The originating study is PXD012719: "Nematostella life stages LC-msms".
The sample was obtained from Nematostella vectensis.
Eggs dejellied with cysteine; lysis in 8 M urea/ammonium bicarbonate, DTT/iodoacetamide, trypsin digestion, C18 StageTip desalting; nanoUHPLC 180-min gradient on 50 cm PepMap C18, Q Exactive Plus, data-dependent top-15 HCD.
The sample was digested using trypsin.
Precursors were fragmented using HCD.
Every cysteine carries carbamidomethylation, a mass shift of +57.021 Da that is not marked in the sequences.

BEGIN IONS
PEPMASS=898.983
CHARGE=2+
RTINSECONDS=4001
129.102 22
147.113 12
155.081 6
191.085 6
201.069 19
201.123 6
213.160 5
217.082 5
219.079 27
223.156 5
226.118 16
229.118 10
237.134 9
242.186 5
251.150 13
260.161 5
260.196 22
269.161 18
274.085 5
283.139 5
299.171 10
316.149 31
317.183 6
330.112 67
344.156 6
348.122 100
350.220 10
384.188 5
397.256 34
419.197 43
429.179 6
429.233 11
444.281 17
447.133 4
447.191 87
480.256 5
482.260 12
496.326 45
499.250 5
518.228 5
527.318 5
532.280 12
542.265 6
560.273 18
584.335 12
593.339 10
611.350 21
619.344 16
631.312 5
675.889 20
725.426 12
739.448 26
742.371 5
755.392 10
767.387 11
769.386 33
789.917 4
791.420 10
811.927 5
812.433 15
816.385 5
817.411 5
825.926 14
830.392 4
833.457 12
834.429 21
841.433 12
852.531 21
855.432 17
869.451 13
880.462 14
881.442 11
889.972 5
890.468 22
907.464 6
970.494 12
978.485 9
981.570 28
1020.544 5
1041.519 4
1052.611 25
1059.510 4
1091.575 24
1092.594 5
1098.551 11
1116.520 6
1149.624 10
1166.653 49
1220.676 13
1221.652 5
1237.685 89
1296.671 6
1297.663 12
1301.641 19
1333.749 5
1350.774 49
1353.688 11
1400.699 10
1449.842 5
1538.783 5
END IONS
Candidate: MSEVIANAEIKDVHIK
Reliability: confident, 99%
Alternatives: none
Molecular formula: C78H133N21O25S
Calculated monoisotopic mass: 1795.9502 Da
Explained intensity: 74%
Backbone bonds with an ion: 15 of 15
From protein: EF-hand domain-containing protein (NEMVEDRAFT_v1g247152, A7SSK5)
Position in protein: 34-49
Neutral mass: 1795.951 Da
Fragment matches: {"y1-H2O": 129.10, "y1": 147.11, "a2": 191.09, "b2-H2O": 201.07, "internal EV-CO": 201.12, "internal VI": 213.16, "internal SE": 217.08, "b2": 219.08, "internal HI-CO": 223.16, "internal EV": 229.12, "internal VH": 237.13, "y2-H2O": 242.19, "internal HI": 251.15, "y2": 260.20, "internal IAN": 299.17, "internal SEV": 316.15, "b3-H2O": 330.11, "b3": 348.12, "internal VHI": 350.22, "y3": 397.26, "a4": 419.20, "b4-H2O": 429.18, "internal SEVI": 429.23, "b4": 447.19, "internal KDVH": 480.26, "y4": 496.33, "a5": 532.28, "b5-H2O": 542.27, "b5": 560.27, "y5-H2O": 593.34, "y5": 611.35, "y11(2+)": 619.34, "b6": 631.31, "y12(2+)": 675.89, "y13(2+)": 725.43, "y6": 739.45, "b14(2+)": 769.39, "b8": 816.39, "b15-NH3(2+)": 817.41, "b15(2+)": 825.93, "y15(2+)": 833.46, "y7": 852.53, "p-H2O(2+)": 889.97, "p-NH3(2+)": 890.47, "y8": 981.57, "y9": 1052.61, "y10-NH3": 1149.62, "y10": 1166.65, "y11-NH3": 1220.68, "y11": 1237.69, "b12": 1301.64, "y12-NH3": 1333.75, "y12": 1350.77, "b13": 1400.70, "y13": 1449.84}